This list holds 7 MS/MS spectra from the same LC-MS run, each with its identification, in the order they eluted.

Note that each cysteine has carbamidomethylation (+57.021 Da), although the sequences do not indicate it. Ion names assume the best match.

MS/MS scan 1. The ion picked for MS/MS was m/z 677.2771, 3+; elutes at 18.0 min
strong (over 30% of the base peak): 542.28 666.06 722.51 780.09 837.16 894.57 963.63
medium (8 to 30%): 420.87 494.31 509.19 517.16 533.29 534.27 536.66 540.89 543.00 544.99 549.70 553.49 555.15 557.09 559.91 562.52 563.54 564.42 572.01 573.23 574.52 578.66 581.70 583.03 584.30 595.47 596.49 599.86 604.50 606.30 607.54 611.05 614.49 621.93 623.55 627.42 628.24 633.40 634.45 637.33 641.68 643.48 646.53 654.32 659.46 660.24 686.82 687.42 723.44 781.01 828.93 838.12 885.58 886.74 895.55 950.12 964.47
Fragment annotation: {"542.28": "y8 2+", "599.86": "y9 2+ +D", "643.48": "y10 2+ +S", "686.82": "y11 2+ +S", "722.51": "y12 2+ +A", "780.09": "y13 2+ +D", "837.16": "y14 2+ +N", "894.57": "y15 2+ +D", "660.24": "b12 2+"}
Candidate: NQDNDASSDQDEHNERR [0.99]
PTMs: none | Theoretical neutral mass: 2028.8118 Da | Precursor error: -1.1 ppm | Backbone bonds with an ion: 9 of 16 | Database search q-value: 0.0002 | Stretches of unproven order: N1-Q2, Q10-E12, H13-R17

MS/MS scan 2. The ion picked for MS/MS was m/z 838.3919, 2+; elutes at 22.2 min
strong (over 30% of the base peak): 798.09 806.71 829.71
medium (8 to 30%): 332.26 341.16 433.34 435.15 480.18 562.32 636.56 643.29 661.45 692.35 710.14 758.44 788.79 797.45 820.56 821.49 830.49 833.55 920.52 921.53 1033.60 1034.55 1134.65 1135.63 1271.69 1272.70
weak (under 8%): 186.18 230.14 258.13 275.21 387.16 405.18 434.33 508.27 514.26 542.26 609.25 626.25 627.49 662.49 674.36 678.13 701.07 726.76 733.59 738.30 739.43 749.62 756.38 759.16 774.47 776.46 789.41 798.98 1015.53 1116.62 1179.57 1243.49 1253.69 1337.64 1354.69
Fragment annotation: {"275.21": "y2 +KK", "332.26": "y3 +G", "433.34": "y4 +T", "562.32": "y5 +E", "661.45": "y6 +V", "776.46": "y7 +D", "833.55": "y8 +G", "920.52": "y9 +S", "1033.60": "y10 +I", "1134.65": "y11 +T", "1271.69": "y12 +H", "636.56": "y12 2+", "710.14": "y13 2+ +M[Oxidation]", "258.13": "b2 +CP", "405.18": "b3 +M[Oxidation]", "542.26": "b4 +H", "643.29": "b5 +T", "756.38": "b6 +I", "1243.49": "b11", "1116.62": "y11-H2O", "1253.69": "y12-H2O", "387.16": "b3-H2O", "626.25": "b5-NH3", "738.30": "b6-H2O", "230.14": "a2", "514.26": "a4", "758.44": "y7-H2O or y14 2+", "829.71": "precursor-H2O 2+", "434.33": "y4 isotope", "662.49": "y6 isotope", "921.53": "y9 isotope", "1034.55": "y10 isotope", "1135.63": "y11 isotope", "1272.70": "y12 isotope"}
Candidate: CPM[Oxidation]HTISGDVETGKK [0.99]
PTMs: oxidation on M3 | Theoretical neutral mass: 1674.7705 Da | Precursor error: -0.8 ppm | Backbone bonds with an ion: 12 of 14 | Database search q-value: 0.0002 | Stretches of unproven order: C1-P2

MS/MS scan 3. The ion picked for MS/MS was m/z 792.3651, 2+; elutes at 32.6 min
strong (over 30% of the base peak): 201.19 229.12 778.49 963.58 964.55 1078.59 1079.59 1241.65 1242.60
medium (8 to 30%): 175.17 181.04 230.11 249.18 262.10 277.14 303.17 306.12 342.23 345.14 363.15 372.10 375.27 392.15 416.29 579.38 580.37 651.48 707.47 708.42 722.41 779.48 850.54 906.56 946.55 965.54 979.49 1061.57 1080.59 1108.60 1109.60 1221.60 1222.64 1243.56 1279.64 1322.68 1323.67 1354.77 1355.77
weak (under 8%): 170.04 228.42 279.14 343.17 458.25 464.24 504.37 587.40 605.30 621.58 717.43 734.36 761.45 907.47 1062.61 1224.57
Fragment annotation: {"375.27": "y3 +IDK", "504.37": "y4 +E", "651.48": "y5 +F", "722.41": "y6 +A", "850.54": "y7 +Q", "979.49": "y8 +E", "1108.60": "y9 +E", "1221.60": "y10 +I", "363.15": "b3 +NM[Oxidation]T", "605.30": "b5 +IE", "734.36": "b6 +E", "345.14": "b3-H2O", "458.25": "b4-H2O", "587.40": "b5-H2O", "717.43": "b6-NH3", "262.10": "b2 or y2", "1322.68": "y11 or b11", "1109.60": "y9 isotope", "1222.64": "y10 isotope"}
Candidate: NM[Oxidation]TIEEQAFEIDK [0.90]
PTMs: oxidation on M2 | Theoretical neutral mass: 1582.7185 Da | Precursor error: -1.8 ppm | Backbone bonds with an ion: 8 of 12 | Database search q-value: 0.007 | Stretches of unproven order: N1-T3, I11-K13

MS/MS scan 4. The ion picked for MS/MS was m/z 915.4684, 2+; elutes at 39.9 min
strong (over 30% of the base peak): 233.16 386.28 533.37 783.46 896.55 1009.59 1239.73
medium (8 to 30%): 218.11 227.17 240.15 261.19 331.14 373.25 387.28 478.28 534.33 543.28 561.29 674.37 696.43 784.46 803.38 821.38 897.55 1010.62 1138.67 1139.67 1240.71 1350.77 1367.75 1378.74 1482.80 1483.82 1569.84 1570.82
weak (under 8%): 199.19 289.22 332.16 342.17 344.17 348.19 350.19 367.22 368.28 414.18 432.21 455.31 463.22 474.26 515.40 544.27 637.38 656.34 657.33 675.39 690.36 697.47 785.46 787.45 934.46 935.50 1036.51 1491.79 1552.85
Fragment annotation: {"218.11": "y2 +AK", "289.22": "y3 +A", "386.28": "y4 +P", "533.37": "y5 +F", "696.43": "y6 +Y", "783.46": "y7 +S", "896.55": "y8 +L", "1009.59": "y9 +I", "1138.67": "y10 +E", "1239.73": "y11 +T", "1367.75": "y12 +Q", "1482.80": "y13 +D", "1569.84": "y14 +S", "261.19": "b2 +IF", "348.19": "b3 +S", "463.22": "b4 +D", "821.38": "b7 +QTE", "934.46": "b8 +I", "368.28": "y4-H2O", "515.40": "y5-H2O", "1350.77": "y12-NH3", "1552.85": "y14-NH3", "674.37": "b6-H2O", "803.38": "b7-H2O", "233.16": "a2", "387.28": "y4 isotope", "534.33": "y5 isotope", "697.47": "y6 isotope", "784.46": "y7 isotope", "897.55": "y8 isotope", "1010.62": "y9 isotope", "1139.67": "y10 isotope", "1240.71": "y11 isotope", "1483.82": "y13 isotope", "1570.82": "y14 isotope"}
Candidate: IFSDQTEILSYFPAAK [0.99]
PTMs: none | Theoretical neutral mass: 1828.9247 Da | Precursor error: -1.3 ppm | Backbone bonds with an ion: 13 of 15 | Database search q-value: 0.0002 | Stretches of unproven order: I1-F2, A15-K16

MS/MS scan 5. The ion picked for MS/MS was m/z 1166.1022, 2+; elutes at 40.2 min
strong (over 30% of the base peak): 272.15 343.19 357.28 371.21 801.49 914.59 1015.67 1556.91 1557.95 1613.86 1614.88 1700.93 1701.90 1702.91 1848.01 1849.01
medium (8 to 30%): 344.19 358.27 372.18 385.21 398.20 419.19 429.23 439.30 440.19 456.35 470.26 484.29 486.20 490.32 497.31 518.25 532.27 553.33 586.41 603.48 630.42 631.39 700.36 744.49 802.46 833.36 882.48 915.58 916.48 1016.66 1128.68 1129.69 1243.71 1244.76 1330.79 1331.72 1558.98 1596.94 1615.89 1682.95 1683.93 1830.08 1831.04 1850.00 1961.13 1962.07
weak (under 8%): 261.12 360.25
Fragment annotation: {"357.28": "y3 +PLK", "470.26": "y4 +L", "630.42": "y5 +C", "744.49": "y6 +N", "801.49": "y7 +G", "914.59": "y8 +I", "1015.67": "y9 +T", "1128.68": "y10 +I", "1243.71": "y11 +D", "1330.79": "y12 +S", "1556.91": "y14 +PE", "1613.86": "y15 +G", "1700.93": "y16 +S", "1848.01": "y17 +F", "1961.13": "y18 +I", "272.15": "b3 +VGD", "371.21": "b4 +V", "484.29": "b5 +I", "631.39": "b6 +F", "1596.94": "y15-NH3", "1682.95": "y16-H2O", "700.36": "b7-H2O", "343.19": "a4", "456.35": "a5", "603.48": "a6", "358.27": "y3 isotope", "372.18": "b4 isotope", "802.46": "y7 isotope", "915.58": "y8 isotope", "1016.66": "y9 isotope", "1244.76": "y11 isotope", "1331.72": "y12 isotope", "1557.95": "y14 isotope", "1614.88": "y15 isotope", "1849.01": "y17 isotope", "1962.07": "y18 isotope"}
Candidate: VGDVIFSGPESDITIGNCLPLK [0.99]
PTMs: only the fixed ones | Theoretical neutral mass: 2330.1828 Da | Precursor error: +3.0 ppm | Backbone bonds with an ion: 16 of 21 | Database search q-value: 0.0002 | Stretches of unproven order: V1-D3, P9-E10, P20-K22

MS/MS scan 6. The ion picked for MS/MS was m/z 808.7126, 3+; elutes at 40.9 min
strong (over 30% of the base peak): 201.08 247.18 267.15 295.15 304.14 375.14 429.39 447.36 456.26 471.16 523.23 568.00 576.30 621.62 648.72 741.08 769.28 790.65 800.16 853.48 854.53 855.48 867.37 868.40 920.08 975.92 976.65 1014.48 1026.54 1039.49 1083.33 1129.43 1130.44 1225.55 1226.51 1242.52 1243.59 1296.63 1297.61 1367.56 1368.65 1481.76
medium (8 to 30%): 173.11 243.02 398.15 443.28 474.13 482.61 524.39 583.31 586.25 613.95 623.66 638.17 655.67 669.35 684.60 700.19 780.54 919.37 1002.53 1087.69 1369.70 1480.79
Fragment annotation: {"447.36": "y4", "576.30": "y5 +E", "853.48": "y8 +GGY", "1039.49": "y10 +GE", "1225.55": "y12 +GE", "1296.63": "y13 +A", "648.72": "y13 2+", "1367.56": "y14 +A", "1480.79": "y15 +L", "741.08": "y15 2+", "790.65": "y16 2+ +V", "919.37": "y18 2+ +EE", "975.92": "y19 2+ +L", "1083.33": "y21 2+ +DV", "375.14": "b4", "474.13": "b5 +V", "684.60": "y14 2+ or b14-H2O 2+", "1226.51": "y12 isotope", "1297.61": "y13 isotope", "1368.65": "y14 isotope"}
Candidate: AGMDVLEEVLAAGEGEGGYEDKGK [0.99]
PTMs: none | Theoretical neutral mass: 2423.1162 Da | Precursor error: -0.1 ppm | Backbone bonds with an ion: 13 of 23 | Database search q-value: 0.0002 | Stretches of unproven order: A1-M3, G13-E14, G15-E16, G17-Y19, D21-K24

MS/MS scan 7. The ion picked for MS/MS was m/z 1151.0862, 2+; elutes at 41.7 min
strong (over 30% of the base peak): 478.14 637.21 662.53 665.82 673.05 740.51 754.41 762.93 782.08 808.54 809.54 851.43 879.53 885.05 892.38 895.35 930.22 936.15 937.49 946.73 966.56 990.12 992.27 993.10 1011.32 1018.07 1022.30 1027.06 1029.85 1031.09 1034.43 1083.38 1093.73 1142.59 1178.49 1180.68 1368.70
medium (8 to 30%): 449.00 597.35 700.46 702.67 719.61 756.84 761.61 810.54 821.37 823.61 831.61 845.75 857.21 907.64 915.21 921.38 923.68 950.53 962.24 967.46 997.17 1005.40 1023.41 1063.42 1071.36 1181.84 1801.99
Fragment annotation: {"808.54": "y8", "879.53": "y9 +A", "950.53": "y10 +A", "1180.68": "y12 +VM", "1368.70": "y14 +GM", "936.15": "y20 2+", "597.35": "y6-NH3", "915.21": "b10-H2O", "962.24": "a11", "809.54": "y8 isotope", "1181.84": "y12 isotope"}
Candidate: VDDTPYGGGAGMVMAAPPIVAALK [0.90]
PTMs: none | Theoretical neutral mass: 2300.1545 Da | Precursor error: +1.5 ppm | Backbone bonds with an ion: 6 of 23 | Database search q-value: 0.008 | Stretches of unproven order: V1-T4, P5-A10, G11-M12, V13-M14, P17-K24

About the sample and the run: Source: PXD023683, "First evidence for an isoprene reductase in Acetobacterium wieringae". Sample conditions: organism: enrichment culture (Acetobacterium wieringae and Comamonas sp.); material: cells; medium: H2/bicarbonate minimal medium; treatment: isoprene; time: 10 days. Digestion of the proteins employed trypsin. Precursors were fragmented using HCD; instrument: Orbitrap Fusion Lumos. Low-resolution MS/MS; allow 0.5 m/z on fragment masses.